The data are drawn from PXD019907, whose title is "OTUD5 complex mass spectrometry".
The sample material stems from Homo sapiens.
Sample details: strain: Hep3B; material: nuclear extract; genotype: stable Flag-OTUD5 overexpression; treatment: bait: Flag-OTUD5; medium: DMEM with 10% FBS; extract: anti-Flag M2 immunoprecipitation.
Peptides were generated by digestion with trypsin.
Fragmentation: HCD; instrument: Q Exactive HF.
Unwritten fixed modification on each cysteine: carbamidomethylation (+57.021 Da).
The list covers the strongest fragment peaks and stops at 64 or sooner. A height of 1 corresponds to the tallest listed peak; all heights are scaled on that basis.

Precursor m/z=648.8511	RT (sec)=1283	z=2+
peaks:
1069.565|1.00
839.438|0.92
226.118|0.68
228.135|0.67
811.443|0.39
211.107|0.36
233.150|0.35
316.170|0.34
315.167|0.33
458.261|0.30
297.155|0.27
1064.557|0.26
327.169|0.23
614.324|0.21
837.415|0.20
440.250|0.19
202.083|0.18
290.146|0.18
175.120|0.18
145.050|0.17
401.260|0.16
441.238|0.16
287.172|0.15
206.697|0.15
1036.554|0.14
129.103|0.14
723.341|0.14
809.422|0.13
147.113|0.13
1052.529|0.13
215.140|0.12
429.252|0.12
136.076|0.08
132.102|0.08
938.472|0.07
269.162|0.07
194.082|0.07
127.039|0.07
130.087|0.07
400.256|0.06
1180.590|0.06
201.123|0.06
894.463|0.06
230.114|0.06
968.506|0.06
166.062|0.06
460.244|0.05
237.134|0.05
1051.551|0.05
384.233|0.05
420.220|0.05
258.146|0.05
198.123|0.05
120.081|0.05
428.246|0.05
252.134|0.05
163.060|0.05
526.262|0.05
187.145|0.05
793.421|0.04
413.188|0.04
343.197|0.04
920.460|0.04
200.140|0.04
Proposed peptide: VQTERPQPQTL
Posterior probability: 99%
Molecular formula: C55H93N17O19 | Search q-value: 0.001 | Taxon: Homo sapiens | Measured neutral mass: 1295.688 Da | Specificity: one end was not made by the enzyme
Fragment annotation: 132.102 y1, 198.123 int PQ-CO, 200.140 a2, 211.107 b2-NH3, 215.140 y2-H2O, 226.118 int PQ, 228.135 b2, 230.114 int QT, 233.150 y2, 327.169 int PQT, 343.197 y3-H2O, 420.220 b7^2, 440.250 y4-H2O, 441.238 y4-NH3, 458.261 y4, 614.324 b5, 811.443 a7, 839.438 b7, 968.506 y8, 1036.554 a9, 1051.551 y9-H2O, 1052.529 y9-NH3, 1064.557 b9, 1069.565 y9, 1180.590 y10-NH3